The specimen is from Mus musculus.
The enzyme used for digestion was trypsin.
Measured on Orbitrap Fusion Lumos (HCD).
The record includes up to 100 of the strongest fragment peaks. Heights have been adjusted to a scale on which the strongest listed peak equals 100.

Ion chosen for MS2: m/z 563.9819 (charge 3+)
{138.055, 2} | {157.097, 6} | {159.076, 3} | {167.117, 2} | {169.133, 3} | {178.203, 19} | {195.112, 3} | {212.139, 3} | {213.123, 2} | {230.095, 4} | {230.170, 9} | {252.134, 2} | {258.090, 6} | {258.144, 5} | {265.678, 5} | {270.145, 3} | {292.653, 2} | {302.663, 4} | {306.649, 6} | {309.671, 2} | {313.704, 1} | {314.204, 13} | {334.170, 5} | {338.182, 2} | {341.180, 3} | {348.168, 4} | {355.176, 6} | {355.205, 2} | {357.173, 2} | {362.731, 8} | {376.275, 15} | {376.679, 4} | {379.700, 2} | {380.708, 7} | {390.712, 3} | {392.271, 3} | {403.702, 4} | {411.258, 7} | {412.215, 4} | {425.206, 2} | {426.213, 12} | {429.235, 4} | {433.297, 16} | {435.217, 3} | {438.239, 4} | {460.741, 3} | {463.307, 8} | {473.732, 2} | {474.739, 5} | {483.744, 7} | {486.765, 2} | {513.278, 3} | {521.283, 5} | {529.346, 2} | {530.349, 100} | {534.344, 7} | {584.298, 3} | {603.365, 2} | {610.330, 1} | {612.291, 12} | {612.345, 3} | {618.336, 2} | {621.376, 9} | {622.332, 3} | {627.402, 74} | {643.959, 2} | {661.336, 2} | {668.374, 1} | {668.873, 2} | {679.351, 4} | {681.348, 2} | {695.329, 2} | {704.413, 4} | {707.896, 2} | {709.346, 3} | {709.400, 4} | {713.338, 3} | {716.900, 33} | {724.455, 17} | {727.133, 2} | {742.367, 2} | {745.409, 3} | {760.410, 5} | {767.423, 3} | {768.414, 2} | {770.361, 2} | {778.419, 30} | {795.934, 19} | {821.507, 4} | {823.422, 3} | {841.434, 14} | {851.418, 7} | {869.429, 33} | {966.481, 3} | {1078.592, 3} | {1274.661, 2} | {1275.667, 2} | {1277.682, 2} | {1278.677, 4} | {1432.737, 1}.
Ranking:
1. VGTPTRPC(cam)PPPPGK(tmt) | 0.99
Modifications: carbamidomethylation on C8 and a TMT 6/10/11-plex tag on K14
Formula: C72[13C]4H125N20[15N]O20S
Bonds covered: 12 of 13
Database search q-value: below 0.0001
From protein: Epidermal growth factor receptor substrate 15 (Eps15, P42567)
Protein positions: 777-790
Measured neutral mass: 1688.924 Da
Order taken from the database: T5-R6
Peak annotations: y1 (376.275), y2 (433.297), y3 (530.349), y3++ (265.678), y4 (627.402), y4++ (314.204), y5 (724.455), y5++ (362.731), y6 (821.507), y6++ (411.258), y8 (1078.592), y10++ (668.374), y11++ (716.900), y12++ (767.423), y13++ (795.934), b2 (157.097), b3 (258.144), b6 (612.345), b7 (709.400), b7++ (355.205), b8 (869.429), b8++ (435.217), b9 (966.481), b9++ (483.744), y11-H2O++ (707.896), b5-H2O (438.239), b8-H2O (851.418), b8-H2O++ (426.213), b9-H2O++ (474.739), a8 (841.434), int. GT (159.076), int. PP-CO (167.117), int. PP (195.112), int. PC(cam)-CO (230.095), int. PPG (252.134), int. PC(cam) (258.090), int. PTRPC(cam) (612.291), int. PTRPC(cam)P (709.346), whole tag (230.170), y10++ 13C (668.873)